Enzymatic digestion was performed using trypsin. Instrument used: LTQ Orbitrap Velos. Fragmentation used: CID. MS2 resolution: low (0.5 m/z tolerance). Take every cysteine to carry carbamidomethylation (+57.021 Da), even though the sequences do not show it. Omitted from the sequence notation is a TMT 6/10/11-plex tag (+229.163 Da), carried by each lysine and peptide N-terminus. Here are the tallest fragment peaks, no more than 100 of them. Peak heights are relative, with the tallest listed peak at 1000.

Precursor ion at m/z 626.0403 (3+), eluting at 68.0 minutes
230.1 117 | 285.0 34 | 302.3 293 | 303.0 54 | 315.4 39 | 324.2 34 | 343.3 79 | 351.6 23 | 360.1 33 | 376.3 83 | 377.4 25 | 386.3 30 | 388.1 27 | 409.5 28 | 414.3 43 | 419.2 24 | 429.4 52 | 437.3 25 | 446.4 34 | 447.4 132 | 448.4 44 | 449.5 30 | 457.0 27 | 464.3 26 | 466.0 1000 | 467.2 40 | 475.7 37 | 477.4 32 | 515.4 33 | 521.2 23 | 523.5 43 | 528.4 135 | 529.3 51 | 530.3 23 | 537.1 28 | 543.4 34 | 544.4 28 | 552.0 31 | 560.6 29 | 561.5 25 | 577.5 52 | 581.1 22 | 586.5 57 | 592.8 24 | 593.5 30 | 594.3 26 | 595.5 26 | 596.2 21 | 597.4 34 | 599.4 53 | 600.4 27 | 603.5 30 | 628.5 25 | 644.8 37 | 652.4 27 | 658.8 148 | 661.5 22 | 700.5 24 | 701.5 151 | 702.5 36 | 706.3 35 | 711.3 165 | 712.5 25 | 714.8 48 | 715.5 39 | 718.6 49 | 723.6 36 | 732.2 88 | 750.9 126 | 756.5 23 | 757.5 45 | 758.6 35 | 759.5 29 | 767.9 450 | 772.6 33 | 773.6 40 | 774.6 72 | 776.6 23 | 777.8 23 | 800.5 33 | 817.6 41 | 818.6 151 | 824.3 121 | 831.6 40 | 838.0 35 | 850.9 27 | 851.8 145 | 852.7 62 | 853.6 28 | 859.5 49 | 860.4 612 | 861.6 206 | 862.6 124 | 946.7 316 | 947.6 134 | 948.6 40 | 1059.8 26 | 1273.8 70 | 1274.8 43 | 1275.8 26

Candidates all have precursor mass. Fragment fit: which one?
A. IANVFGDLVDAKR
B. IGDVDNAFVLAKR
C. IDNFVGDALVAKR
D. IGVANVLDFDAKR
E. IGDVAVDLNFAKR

Choose A, IANVFGDLVDAKR.

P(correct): 99%
Peak assignments: y3 2+ at 302.3; a1 at 315.4; b1 at 343.3; b2 at 414.3; y6 2+ at 466.0; y7 2+ at 523.5; b3 at 528.4; b3 13C at 529.3; y8 2+ at 552.0; y3-NH3 at 586.5; y3 at 603.5; y4-H2O at 700.5; y4-NH3 at 701.5; y4-NH3 13C at 702.5; y4 at 718.6; y11 2+ at 732.2; b5-H2O at 756.5; b5-NH3 at 757.5; y12 2+ at 767.9; b5 at 774.6; y5-NH3 at 800.5; y5 at 817.6; b6 at 831.6; b12 2+ at 851.8; b7 at 946.7; b7 13C at 947.6; b10 at 1273.8; b10 13C at 1274.8